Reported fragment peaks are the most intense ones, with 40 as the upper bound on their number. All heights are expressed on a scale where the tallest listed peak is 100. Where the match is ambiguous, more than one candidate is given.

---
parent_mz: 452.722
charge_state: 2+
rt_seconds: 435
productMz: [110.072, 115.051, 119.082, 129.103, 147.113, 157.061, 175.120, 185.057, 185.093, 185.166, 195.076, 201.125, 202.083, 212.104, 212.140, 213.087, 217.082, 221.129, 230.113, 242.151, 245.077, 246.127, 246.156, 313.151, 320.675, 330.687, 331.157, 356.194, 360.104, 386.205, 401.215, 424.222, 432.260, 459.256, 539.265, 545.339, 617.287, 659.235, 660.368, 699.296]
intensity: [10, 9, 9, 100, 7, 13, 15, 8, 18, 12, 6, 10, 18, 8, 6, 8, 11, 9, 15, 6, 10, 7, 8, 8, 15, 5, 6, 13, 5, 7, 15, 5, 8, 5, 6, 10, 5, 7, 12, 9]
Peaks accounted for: 175.12 y1, 660.37 y5, 217.08 a2, 245.08 b2, 545.34 y4, 432.26 y3, 386.21 y6-18^2+, 330.69 y5^2+, 360.10 b3
Best hit: DEDLKER (tentative)
Measured neutral mass: 903.429 Da

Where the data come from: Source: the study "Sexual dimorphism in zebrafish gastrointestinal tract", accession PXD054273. The analysed material came from Danio rerio. Recorded for this sample: material: gastrointestinal tract. Proteins were digested with trypsin. The instrument in this experiment was Q Exactive HF; ions were fragmented by HCD.